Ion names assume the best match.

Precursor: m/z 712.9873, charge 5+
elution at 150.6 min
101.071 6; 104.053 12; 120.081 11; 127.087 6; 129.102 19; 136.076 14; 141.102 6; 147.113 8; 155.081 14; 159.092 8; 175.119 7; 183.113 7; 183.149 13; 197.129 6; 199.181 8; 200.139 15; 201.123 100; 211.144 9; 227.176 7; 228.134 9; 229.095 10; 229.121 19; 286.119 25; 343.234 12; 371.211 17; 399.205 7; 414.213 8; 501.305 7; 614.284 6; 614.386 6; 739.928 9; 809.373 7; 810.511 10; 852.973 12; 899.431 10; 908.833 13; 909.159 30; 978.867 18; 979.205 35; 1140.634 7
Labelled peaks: y1 147.113 | y3 343.234 | y5 501.305 | y6 614.386 | y8 810.511 | y11 1140.634 | y14 2+ 739.928 | y16 2+ 852.973 | y25 3+ 908.833 | y27 3+ 978.867 | b2 229.121 | y1-H2O 129.102 | a2 201.123 | internal GP-CO 127.087 | internal GP 155.081 | internal IP-CO 183.149 | internal PV 197.129 | internal IP 211.144 | internal LGPM 399.205 | imm. Q 101.071 | imm. M 104.053 | y27 3+ iso1 979.205
Matches: {"DLGPMIPLPVKDQDHTVPEPLKNESPVISAPVK": 0.90}
Molecular formula: C160H262N40O49S | Calculated mass: 3559.8960 Da | Precursor mass error: +1.2 ppm | From protein: Microtubule-associated protein 6 (MAP6, Q96JE9) | Residues: 495-527 | Species: Homo sapiens

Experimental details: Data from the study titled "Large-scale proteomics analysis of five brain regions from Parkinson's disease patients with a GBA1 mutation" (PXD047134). The sample analysed here came from Homo sapiens. The sample: material: brain tissue; clinical group: idiopathic Parkinson's disease. Enzymatic digestion was performed using trypsin. The instrument was Q Exactive HF, and the fragmentation method was HCD.